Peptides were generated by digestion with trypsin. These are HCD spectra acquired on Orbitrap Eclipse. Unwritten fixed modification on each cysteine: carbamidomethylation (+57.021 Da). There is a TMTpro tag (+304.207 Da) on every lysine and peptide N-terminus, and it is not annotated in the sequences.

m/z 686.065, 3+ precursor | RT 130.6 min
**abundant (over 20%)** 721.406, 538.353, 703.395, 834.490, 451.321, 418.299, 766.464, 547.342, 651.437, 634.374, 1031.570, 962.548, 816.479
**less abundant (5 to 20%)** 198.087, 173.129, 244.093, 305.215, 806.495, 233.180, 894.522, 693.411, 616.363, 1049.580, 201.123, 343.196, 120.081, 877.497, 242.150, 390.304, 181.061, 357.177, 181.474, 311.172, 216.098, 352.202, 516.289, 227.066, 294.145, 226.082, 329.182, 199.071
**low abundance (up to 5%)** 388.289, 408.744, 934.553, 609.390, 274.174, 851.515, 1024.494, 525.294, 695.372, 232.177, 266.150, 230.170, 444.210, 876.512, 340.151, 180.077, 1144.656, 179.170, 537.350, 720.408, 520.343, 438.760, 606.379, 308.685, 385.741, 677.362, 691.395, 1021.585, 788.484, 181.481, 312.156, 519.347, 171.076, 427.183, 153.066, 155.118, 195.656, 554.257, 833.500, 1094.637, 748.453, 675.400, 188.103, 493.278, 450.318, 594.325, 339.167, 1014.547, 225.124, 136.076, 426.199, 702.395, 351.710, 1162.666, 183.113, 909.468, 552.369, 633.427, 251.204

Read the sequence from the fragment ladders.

With a charge of 3+, the precursor at m/z 686.065 amounts to 2055.173 Da as a neutral molecule.

From a start of water plus a proton (19.018), the y ions read from the C-terminal end:
y1 451.321: +432.303 = K(+304.21)
y2 538.353: +87.032 = S
y3 651.437: +113.084 = L/I
y4 766.464: +115.027 = D
y5 894.522: +128.058 = Q
y7 1094.637: +200.115 = a gap that could be L/I + S, or T + V
Spacing between the final y ion and MH+: 961.54 = an unresolved gap

Series: b; read from: N-terminus; start: a proton (1.007):
b1 418.299: +417.292 = L/I with the terminal +304.21
b2 547.342: +129.043 = E
b3 634.374: +87.032 = S
b4 721.406: +87.032 = S
b5 834.490: +113.084 = L/I
b6 962.548: +128.058 = Q
b7 1049.580: +87.032 = S
b8 1162.666: +113.086 = L/I

The peptide comes out as IESSIQSLQDLSK, calculated mass 2055.171 Da. Telling L from I takes more than these masses.

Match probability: 99%
Assignments: y1 at 451.32, y2 at 538.35, y3 at 651.44, y4 at 766.46, y5 at 894.52, y7 at 1094.64, b1 at 418.30, b2 at 547.34, b3 at 634.37, b4 at 721.41, b5 at 834.49, b6 at 962.55, b7 at 1049.58, b8 at 1162.67, y2-H2O at 520.34, y3-H2O at 633.43, y4-H2O at 748.45, y5-H2O at 876.51, y5-NH3 at 877.50, y5-H2O^2 at 438.76, b3-H2O at 616.36, b4-H2O at 703.40, b5-H2O at 816.48, b7-H2O at 1031.57, b8-H2O at 1144.66, a1 at 390.30, a2 at 519.35, a3 at 606.38, a4 at 693.41, a5 at 806.50, a6 at 934.55, a7 at 1021.59, int. SI-CO at 173.13, int. SI-H2O at 183.11, int. QS-CO at 188.10, int. QS-H2O at 198.09, int. SI at 201.12, int. QS at 216.10, int. IQ at 242.15, int. QD at 244.09, int. SIQ-H2O at 311.17, int. SIQ at 329.18, int. LQD at 357.18, int. SLQD at 444.21, whole tag at 305.22